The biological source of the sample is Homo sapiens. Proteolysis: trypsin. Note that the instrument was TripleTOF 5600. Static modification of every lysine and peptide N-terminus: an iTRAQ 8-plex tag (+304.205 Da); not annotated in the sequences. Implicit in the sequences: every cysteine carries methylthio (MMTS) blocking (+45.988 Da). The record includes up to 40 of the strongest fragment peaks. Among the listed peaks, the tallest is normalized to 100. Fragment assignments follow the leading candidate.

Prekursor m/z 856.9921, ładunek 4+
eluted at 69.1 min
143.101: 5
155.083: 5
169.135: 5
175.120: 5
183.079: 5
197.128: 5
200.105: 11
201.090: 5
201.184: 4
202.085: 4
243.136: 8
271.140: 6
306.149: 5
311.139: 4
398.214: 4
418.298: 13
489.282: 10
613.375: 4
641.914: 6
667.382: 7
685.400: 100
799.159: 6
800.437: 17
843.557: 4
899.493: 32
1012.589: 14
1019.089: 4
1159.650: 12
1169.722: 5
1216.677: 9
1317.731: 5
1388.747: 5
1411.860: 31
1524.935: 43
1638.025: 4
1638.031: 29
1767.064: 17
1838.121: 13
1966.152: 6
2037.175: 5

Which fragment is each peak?
- 175.120: y1 +R
- 489.282: y4 +SNL
- 685.400: y6 +PV
- 800.437: y7 +D
- 899.493: y8 +V
- 1012.589: y9 +I
- 1159.650: y10 +F
- 1216.677: y11 +G
- 1317.731: y12 +T
- 1388.747: y13 +A
- 418.298: b1 +I
- 843.557: b5
- 1169.722: b9
- 641.914: b10²⁺ +L
- 1411.860: b11 +E
- 1524.935: b12 +L
- 1638.025: b13 +L
- 1767.064: b14 +E
- 1838.121: b15 +A
- 1966.152: b16 +Q
- 2037.175: b17 +A
- 1019.089: b17²⁺
- 667.382: y6-H2O
- 155.083: int PG
- 169.135: int PV-CO
- 197.128: int PV
- 200.105: int AQ
- 243.136: int LE
- 271.140: int AQA

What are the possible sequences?
1. IGLVRPGTALELLEAQAATGFIVDPVSNLR (99%)

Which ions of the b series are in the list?
b1, b5, b9, b10, b11, b12, b13, b14, b15, b16 and b17.